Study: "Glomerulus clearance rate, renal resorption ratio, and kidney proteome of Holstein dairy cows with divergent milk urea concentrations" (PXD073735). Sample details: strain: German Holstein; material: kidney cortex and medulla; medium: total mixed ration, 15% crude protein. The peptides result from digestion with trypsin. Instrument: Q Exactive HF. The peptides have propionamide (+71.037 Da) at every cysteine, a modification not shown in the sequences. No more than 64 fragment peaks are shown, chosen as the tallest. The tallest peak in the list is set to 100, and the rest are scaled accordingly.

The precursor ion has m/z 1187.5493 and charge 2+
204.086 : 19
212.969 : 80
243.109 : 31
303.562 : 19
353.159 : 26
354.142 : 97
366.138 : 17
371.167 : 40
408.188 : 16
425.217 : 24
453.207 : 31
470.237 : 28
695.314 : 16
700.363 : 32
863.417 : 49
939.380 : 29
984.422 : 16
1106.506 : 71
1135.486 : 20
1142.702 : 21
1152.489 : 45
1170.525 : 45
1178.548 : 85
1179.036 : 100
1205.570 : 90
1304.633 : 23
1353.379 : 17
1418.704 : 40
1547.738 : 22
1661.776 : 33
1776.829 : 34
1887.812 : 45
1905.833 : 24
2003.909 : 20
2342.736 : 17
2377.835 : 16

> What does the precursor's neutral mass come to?
2373.084 Da. Working: subtract the proton mass 1.00728 from the m/z, then multiply by 2.

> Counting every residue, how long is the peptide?
The peptide is 20 residues long.

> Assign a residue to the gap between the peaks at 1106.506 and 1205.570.
It works out to 99.064, which fits valine (V) (residue mass 99.068).

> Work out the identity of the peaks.
| m/z | ion |
|---|---|
| 700.363 | y6 |
| 863.417 | y7 +Y |
| 1106.506 | y9 +NE |
| 1205.570 | y10 +V |
| 1304.633 | y11 +V |
| 1418.704 | y12 +N |
| 1547.738 | y13 +E |
| 1661.776 | y14 +N |
| 1776.829 | y15 +D |
| 2003.909 | y17 +VQ |
| 243.109 | b2 +QN |
| 371.167 | b3 +Q |
| 470.237 | b4 +V |
| 1887.812 | y16-NH3 |
| 353.159 | b3-H2O |
| 354.142 | b3-NH3 |
| 453.207 | b4-NH3 |
| 695.314 | b6-H2O |
| 939.380 | b8-NH3 |
| 1152.489 | b10-NH3 |
| 984.422 | b17-H2O^2+ |
| 1178.548 | precursor-H2O^2+ |
| 1179.036 | precursor-NH3^2+ |
| 425.217 | int SSHL |

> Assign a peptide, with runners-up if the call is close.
{"QNQVQDNENVVNEYSSHLEK": "high, 99%"}